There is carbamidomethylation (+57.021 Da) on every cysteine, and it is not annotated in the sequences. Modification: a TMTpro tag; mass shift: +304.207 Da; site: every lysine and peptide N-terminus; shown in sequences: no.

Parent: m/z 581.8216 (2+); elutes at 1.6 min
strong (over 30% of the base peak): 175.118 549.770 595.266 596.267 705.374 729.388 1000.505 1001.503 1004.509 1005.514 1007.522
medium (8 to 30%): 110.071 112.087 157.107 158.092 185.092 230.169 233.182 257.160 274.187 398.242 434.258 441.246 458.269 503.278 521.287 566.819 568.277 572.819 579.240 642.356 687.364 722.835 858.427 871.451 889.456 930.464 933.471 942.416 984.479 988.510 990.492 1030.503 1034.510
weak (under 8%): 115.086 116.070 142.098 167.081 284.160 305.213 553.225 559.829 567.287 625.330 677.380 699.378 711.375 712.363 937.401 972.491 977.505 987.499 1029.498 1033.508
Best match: ESPSPSVR
Match probability: 98%
Calculated monoisotopic mass: 1161.6314 Da; Precursor mass error: -2.4 ppm; Bond coverage: 5 of 7; Protein match: Coiled-coil and C2 domain-containing protein 1B (CC2D1B, Q5T0F9); Taxon: Homo sapiens; Residues the ladder does not order: P3-S4, P5-S6
Peak identities: imm. R-17 at 112.087, y1-18 at 157.107, y1-17 at 158.092, y1 at 175.118, y2-17 at 257.160, y2 at 274.187, int(PSV) at 284.160, tag ion at 305.213, b1 at 434.258, y4-17 at 441.246, y4 at 458.269, b2-18 at 503.278, b2 at 521.287, parent-18(2+) at 572.819, y6-17 at 625.330, y6 at 642.356, a4 at 677.380, b4-18 at 687.364, b4 at 705.374, y7-18 at 711.375, y7-17 at 712.363, y7 at 729.388, b6-18 at 871.451, b6 at 889.456

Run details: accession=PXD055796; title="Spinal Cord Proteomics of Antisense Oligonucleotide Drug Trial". The sample comes from Homo sapiens. The sample: run type: fraction series; material: spinal cord tissue; extract: high-pH reversed-phase peptide fraction; fraction: 43. The protein sample was treated with trypsin for digestion. The measurements used Orbitrap Astral as the mass spectrometer and HCD for fragmentation.